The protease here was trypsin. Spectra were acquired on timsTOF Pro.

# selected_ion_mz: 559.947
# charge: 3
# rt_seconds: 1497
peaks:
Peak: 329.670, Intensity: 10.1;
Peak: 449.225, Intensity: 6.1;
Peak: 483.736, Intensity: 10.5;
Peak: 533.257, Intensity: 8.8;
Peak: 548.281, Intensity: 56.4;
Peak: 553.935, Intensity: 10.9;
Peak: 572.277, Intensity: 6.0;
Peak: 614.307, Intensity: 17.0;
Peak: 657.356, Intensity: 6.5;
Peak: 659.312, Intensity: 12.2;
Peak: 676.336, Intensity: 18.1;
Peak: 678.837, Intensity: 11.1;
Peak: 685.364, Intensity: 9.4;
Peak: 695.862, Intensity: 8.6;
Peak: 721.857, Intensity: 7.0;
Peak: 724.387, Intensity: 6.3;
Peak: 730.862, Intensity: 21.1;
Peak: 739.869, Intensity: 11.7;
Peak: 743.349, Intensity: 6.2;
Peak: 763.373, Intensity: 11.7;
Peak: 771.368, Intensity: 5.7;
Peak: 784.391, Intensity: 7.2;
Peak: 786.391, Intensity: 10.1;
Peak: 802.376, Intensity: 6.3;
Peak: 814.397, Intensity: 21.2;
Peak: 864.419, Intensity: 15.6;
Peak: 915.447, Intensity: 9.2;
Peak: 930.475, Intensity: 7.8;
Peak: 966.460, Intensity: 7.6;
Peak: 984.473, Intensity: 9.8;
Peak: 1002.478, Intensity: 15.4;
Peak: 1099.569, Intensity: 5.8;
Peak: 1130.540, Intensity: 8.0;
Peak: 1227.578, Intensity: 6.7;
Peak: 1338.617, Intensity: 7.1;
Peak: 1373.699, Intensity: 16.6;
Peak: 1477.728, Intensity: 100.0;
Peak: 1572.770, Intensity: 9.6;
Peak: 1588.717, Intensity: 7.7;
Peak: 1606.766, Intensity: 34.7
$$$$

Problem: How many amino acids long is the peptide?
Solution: Its length is 14 residues.

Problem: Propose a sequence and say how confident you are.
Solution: AESQRIETSQPEFR
Confidence: 99%

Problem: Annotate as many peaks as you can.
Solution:
- y12, 1477.73
- y4, 548.28
- y13, 1606.77
- b7, 814.40
- y12-NH3++, 730.86
- y5, 676.34
- b11++, 614.31
- y11-NH3, 1373.70
- y7, 864.42
- b9, 1002.48
- y5-NH3, 659.31
- y6, 763.37
- precursor-H2O+++, 553.94
- y5-H2O++, 329.67
- b9-H2O, 984.47
- b6, 685.36
- b8, 915.45
- y11++, 695.86
- b10, 1130.54
- b12-H2O, 1338.62
- b11, 1227.58
- b13-H2O++, 743.35
- b8-H2O++, 449.23
- b5, 572.28

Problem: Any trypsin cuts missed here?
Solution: The missed-cleavage count is 1, with no cut after R5.

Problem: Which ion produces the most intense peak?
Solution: Peak at m/z 1477.728, assigned y12: the last 12 residues (SQRIETSQPEFR), charge 1+.